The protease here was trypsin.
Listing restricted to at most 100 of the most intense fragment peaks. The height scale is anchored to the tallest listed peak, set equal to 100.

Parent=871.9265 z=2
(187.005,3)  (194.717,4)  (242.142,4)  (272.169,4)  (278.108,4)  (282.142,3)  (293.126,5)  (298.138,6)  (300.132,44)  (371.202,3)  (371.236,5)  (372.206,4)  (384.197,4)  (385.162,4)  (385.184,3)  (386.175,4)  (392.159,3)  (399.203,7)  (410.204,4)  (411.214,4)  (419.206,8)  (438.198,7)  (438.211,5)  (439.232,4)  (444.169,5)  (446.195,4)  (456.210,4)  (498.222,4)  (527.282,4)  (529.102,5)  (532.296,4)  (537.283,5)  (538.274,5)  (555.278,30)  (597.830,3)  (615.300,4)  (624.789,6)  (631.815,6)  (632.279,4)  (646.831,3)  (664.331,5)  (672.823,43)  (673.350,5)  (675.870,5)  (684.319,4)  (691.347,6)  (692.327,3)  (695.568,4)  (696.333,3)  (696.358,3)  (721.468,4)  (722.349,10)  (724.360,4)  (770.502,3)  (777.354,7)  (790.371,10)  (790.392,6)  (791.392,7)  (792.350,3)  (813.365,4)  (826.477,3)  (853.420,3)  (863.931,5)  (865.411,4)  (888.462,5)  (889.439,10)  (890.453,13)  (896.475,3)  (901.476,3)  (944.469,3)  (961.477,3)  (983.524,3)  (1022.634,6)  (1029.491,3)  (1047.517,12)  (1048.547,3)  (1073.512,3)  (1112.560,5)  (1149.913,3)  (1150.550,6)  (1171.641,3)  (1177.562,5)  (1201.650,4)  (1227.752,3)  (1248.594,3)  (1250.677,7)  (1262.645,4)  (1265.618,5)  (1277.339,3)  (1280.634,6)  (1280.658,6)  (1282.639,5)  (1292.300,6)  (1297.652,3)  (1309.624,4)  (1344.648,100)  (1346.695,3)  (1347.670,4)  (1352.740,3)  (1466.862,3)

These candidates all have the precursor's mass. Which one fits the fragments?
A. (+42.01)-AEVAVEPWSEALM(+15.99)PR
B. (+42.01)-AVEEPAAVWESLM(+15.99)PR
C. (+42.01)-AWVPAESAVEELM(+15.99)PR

Candidate C: (+42.01)-AWVPAESAVEELM(+15.99)PR. Matched b and y ions per candidate: 4 for A, 3 for B and 12 for C.

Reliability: 0.99
Identified fragments: 272.169 [y2], 298.138 [int PAE], 300.132 [b2], 371.202 [a3], 399.203 [b3], 419.206 [y3], 456.210 [int PAESA], 532.296 [y4], 555.278 [int PAESAV], 615.300 [y11-H2O 2+], 672.823 [y12 2+], 696.333 [b6], 722.349 [y13 2+], 790.371 [y6], 889.439 [y7], 896.475 [y8-CH4SO], 1029.491 [y9-H2O], 1047.517 [y9], 1112.560 [y10-CH4SO], 1344.648 [y12]